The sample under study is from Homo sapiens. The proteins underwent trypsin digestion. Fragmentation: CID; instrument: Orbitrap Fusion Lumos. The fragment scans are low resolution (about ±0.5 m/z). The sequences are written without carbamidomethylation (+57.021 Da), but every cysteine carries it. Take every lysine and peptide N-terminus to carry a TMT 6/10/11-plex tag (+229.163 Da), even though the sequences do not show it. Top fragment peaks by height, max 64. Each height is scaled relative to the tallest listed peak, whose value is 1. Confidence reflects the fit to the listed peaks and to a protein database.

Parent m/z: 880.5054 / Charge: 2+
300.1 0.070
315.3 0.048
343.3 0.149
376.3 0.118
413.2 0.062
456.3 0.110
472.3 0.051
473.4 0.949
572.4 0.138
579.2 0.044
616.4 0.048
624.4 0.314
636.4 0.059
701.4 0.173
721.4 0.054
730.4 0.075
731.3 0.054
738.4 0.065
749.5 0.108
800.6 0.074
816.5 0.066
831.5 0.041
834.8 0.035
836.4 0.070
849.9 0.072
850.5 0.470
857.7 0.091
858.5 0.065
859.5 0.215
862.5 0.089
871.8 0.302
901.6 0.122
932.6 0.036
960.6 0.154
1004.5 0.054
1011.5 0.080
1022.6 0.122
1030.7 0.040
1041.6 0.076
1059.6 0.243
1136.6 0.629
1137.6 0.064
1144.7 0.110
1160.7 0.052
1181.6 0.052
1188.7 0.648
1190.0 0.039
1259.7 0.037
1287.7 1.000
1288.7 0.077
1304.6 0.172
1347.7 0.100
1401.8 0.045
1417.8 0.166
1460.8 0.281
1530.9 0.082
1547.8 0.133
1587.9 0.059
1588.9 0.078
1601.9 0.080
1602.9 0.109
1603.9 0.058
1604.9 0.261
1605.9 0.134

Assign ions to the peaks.
1287.7 = b9, 473.4 = y2, 1188.7 = b8, 871.8 = precursor-H2O(2+), 1059.6 = b7, 859.5 = b5, 701.4 = y4, 1304.6 = y9, 1417.8 = y10, 960.6 = b6, 343.3 = b1, 572.4 = y3, 901.6 = y6, 376.3 = y1, 1144.7 = y8, 456.3 = b2, 1288.7 = b9 M+1, 1041.6 = b7-H2O, 730.4 = b4, 800.6 = y5, 1160.7 = a8, 315.3 = a1, 616.4 = b3, 831.5 = a5, 1030.7 = y7, 1259.7 = a9, 932.6 = a6

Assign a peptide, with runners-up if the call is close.
LICNETVEVPK - 0.99

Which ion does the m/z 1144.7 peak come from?
m/z 1144.7 = y8; the last 8 residues (NETVEVPK), charge 1+.